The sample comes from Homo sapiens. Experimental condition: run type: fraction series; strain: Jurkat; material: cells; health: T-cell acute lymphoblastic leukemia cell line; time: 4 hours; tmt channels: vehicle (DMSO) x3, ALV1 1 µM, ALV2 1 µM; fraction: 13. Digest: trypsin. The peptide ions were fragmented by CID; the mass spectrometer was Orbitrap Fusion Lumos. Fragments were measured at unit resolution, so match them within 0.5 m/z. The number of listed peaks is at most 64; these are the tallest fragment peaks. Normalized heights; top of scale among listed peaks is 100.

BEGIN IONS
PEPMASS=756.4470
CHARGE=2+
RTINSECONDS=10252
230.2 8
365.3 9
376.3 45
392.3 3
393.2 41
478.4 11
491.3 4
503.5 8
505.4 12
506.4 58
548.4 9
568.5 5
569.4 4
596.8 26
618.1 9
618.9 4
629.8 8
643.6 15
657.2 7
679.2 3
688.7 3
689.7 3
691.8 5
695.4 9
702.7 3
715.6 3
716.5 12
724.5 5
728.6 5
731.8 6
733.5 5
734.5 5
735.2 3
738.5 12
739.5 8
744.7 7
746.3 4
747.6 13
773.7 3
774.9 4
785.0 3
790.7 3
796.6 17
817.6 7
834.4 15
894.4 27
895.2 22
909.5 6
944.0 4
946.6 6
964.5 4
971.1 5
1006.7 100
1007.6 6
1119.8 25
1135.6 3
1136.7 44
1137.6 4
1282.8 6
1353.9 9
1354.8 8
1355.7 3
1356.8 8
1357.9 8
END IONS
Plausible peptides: {"(+229.16)-YLPITFGDK(+229.16)": "very high"}
Mods: a TMT 6/10/11-plex tag on the N-terminus and a TMT 6/10/11-plex tag on K9; Calculated monoisotopic mass: 1510.8801 Da; Error: -0.4 ppm; Protein's organism: Homo sapiens; Peptide ends: one end was not made by the enzyme; Order not fixed by the main ion series: none
Fragment annotation: 365.3 -> a1; 376.3 -> y1; 393.2 -> b1; 478.4 -> a2; 491.3 -> y2; 506.4 -> b2; 548.4 -> y3; 695.4 -> y4; 716.5 -> b4; 747.6 -> precursor-H2O²⁺; 796.6 -> y5; 817.6 -> b5; 909.5 -> y6; 946.6 -> b6-H2O; 1006.7 -> y7; 1007.6 -> y7 M+1; 1119.8 -> y8; 1136.7 -> b8; 1137.6 -> b8 M+1